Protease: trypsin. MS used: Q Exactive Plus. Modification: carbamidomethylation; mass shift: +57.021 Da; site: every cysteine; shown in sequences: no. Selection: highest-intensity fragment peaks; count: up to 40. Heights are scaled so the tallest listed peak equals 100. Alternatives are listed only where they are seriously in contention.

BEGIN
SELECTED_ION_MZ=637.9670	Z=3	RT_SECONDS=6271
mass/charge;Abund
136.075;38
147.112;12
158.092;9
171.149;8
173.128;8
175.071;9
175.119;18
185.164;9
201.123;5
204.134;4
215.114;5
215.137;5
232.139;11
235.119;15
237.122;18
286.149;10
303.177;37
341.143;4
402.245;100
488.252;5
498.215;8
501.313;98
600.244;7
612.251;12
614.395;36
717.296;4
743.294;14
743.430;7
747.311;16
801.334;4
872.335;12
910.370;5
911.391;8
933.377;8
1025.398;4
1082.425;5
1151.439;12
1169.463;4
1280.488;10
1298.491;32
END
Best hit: N(+0.98)SYPHFYDGSEIVVAGR (confidence 0.98)
PTMs: deamidation on N1 | Theoretical neutral mass: 1910.8799 Da | Mass error: -0.4 ppm | Matched intensity: 77% | Bond coverage: 12 of 16 | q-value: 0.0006
Annotated peaks:
175.119,y1
232.139,y2
303.177,y3
402.245,y4
501.313,y5
614.395,y6
743.430,y7
600.244,b5
747.311,b6
910.370,b7
1025.398,b8
1082.425,b9
1169.463,b10
1298.491,b11
158.092,y1-NH3
215.114,y2-NH3
286.149,y3-NH3
1151.439,b10-H2O
1280.488,b11-H2O
175.071,a2
235.119,int PH
717.296,int PHFYDG
136.075,imm. Y